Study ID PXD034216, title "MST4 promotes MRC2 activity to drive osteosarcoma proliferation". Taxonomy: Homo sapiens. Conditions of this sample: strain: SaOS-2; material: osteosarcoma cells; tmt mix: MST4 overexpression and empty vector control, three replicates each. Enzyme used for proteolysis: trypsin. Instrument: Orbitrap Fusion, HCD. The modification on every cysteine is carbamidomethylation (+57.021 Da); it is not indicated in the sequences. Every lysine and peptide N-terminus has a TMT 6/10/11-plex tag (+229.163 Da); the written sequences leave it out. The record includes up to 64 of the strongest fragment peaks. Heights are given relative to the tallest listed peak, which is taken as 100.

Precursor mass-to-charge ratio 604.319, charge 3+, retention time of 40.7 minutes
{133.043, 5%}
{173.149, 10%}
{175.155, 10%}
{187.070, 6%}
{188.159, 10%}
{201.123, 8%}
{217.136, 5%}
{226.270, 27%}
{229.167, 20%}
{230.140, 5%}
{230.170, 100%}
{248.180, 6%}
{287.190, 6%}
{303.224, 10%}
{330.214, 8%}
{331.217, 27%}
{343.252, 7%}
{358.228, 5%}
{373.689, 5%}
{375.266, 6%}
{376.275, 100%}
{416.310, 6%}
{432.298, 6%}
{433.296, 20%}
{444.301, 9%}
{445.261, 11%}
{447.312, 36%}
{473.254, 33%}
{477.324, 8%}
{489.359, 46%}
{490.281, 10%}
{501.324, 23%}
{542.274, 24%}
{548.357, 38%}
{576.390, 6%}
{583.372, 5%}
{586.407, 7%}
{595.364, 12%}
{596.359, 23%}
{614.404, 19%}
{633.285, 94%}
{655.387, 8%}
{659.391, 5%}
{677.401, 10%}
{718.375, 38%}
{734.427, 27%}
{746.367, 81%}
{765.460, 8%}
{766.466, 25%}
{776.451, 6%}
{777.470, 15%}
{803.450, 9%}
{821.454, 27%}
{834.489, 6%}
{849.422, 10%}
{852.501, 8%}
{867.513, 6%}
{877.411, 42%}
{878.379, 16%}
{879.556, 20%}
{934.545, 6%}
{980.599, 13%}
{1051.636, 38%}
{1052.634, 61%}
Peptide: GADCIMLSGETAK (99%)
Modified residues: only the fixed ones
Chemical formula: C70[13C]8H133N17[15N]2O25S2
Monoisotopic mass: 1809.9371 Da
Intensity explained: 53%
Bonds covered: 12 of 12
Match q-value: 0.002
Observed mass: 1809.935 Da
Specificity: one end was not made by the enzyme
Order taken from the database: none
Labelled peaks: 133.043 is immonium C(cam), 187.070 is AD internal, 201.123 is LS internal, 230.170 is cleaved tag, 287.190 is b1, 358.228 is b2, 376.275 is y1, 445.261 is a3, 447.312 is y2, 473.254 is b3, 548.357 is y3, 633.285 is b4, 659.391 is y4-H2O, 677.401 is y4, 718.375 is a5, 734.427 is y5, 746.367 is b5, 803.450 is y6-H2O, 821.454 is y6, 877.411 is b6, 934.545 is y7